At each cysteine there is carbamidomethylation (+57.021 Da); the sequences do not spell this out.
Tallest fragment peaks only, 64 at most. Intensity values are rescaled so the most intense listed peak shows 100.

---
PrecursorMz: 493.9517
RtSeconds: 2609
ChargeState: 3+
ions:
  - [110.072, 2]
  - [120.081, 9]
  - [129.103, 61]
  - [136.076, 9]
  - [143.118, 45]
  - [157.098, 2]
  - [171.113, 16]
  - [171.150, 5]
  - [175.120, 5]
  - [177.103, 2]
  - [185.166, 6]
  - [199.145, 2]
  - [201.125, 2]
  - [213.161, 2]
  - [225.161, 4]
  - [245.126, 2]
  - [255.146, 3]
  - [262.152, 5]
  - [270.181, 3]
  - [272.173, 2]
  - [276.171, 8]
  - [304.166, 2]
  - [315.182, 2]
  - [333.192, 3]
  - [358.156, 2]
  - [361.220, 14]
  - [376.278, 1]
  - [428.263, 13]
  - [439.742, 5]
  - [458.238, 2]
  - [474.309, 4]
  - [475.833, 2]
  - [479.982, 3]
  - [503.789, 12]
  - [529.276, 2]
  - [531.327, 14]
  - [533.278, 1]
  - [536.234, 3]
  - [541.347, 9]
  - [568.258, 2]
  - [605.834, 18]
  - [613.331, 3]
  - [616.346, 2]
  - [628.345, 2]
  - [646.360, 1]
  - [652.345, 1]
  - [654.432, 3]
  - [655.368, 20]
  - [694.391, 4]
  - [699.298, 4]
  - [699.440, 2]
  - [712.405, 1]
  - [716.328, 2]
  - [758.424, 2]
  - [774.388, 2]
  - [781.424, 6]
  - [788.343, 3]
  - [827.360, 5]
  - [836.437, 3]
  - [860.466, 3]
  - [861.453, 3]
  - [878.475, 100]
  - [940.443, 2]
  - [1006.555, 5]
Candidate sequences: {"GLVGFKPSYGLVSR": 0.99}
Mods: none; Elemental formula: C69H110N18O18; Calculated mass: 1478.8245 Da; Error: +5.9 ppm; Cleavages seen: 11 of 13; Protein's organism: Homo sapiens; Observed mass: 1478.833 Da; Order taken from the database: G1-L2, G4-F5
Marked peaks:
Imm-F: 120.081
internal VG-CO: 129.103
Imm-Y: 136.076
a2: 143.118
internal VG: 157.098
b2: 171.113
y1: 175.120
internal LV-CO: 185.166
internal LV: 213.161
y2-NH3: 245.126
y2: 262.152
b3: 270.181
internal FK: 276.171
internal VGF: 304.166
internal GFK: 333.192
y3: 361.220
y8++: 439.742
y4: 474.309
y9++: 503.789
y5: 531.327
y11++: 605.834
y12-H2O++: 646.360
y12++: 655.368
y6: 694.391
y7: 781.424
y8-H2O: 860.466
y8-NH3: 861.453
y8: 878.475

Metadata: Organism(s): Homo sapiens. For these spectra the fragmentation method was HCD.